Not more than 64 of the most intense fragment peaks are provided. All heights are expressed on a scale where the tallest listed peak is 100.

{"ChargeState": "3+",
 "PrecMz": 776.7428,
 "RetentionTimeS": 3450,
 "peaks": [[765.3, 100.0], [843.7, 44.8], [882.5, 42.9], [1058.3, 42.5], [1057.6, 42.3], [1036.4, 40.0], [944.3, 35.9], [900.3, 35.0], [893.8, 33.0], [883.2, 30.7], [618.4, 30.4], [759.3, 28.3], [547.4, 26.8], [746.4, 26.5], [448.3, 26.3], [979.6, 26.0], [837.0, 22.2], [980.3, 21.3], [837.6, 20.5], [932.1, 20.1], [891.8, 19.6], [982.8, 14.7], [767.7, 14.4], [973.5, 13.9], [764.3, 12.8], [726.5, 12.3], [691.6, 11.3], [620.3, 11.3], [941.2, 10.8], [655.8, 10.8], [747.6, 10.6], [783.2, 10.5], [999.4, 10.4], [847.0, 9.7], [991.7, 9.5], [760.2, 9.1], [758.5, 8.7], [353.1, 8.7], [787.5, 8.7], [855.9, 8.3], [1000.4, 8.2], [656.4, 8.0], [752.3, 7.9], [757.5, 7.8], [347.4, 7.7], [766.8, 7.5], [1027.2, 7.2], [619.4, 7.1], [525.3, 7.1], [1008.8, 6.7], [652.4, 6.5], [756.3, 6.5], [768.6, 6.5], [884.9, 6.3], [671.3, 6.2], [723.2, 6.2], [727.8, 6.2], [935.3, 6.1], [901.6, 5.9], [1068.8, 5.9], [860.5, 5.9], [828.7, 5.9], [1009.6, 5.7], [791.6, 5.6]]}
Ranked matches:
1. EQIATLNNRWENLQAVTATR, 99%
Calculated mass: 2327.1982 Da
Mass error: +3.6 ppm
Explained intensity: 44%
Backbone bonds with an ion: 12 of 19
Observed mass: 2327.207 Da
Residues the ladder does not order: E1-Q2, R9-E11, N12-L13, A18-R20
Peak identities:
347.4: y3
448.3: y4
525.3: b5-H2O
547.4: y5
618.4: y6
619.4: y6 isotope
656.4: b6
723.2: y12²⁺
726.5: b12-H2O²⁺
746.4: y7
747.6: y7 isotope
783.2: b13-H2O²⁺
837.0: y14²⁺
847.0: b14-H2O²⁺
855.9: b14²⁺
882.5: b15-H2O²⁺
891.8: b15²⁺
893.8: y15²⁺
932.1: b16-H2O²⁺
941.2: b16²⁺
944.3: y16²⁺
973.5: y9
979.6: y17²⁺
991.7: b17²⁺
1036.4: y18²⁺

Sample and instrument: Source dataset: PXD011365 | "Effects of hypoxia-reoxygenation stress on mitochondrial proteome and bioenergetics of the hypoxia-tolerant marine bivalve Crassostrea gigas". The sample was prepared from Magallana gigas. Sample details: material: gill mitochondria. enzyme=trypsin. Fragmentation: CID. Fragment m/z values are accurate only to about 0.5.